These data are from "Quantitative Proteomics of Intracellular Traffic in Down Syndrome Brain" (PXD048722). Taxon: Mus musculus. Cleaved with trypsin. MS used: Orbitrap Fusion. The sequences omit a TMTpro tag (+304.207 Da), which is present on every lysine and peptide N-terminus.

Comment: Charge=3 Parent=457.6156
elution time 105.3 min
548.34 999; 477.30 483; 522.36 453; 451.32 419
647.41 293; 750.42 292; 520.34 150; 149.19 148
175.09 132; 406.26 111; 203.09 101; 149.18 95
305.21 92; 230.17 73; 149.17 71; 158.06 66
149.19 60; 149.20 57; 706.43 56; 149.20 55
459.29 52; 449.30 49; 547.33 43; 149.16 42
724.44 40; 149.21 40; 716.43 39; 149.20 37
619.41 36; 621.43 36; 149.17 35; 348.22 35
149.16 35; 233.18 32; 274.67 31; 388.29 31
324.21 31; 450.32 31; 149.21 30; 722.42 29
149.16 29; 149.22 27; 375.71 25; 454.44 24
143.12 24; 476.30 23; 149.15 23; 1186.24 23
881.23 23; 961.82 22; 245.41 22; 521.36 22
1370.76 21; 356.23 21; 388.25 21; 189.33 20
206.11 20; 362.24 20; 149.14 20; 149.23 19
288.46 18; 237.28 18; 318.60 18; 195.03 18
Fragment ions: 451.32 (y1); 522.36 (y2); 621.43 (y3); 724.44 (y4); 406.26 (b1); 477.30 (b2); 548.34 (b3); 647.41 (b4); 750.42 (b5); 706.43 (y4-H2O); 459.29 (b2-H2O); 449.30 (a2); 520.34 (a3); 619.41 (a4); 722.42 (a5); 175.09 (internal VC-CO); 203.09 (internal VC); 305.21 (tag ion)
Top candidate: TAAVCVAK [0.99]
Calculated monoisotopic mass: 1369.8249 Da; Mass error: +0.1 ppm; Bonds covered: 7 of 7; Precursor neutral mass: 1369.825 Da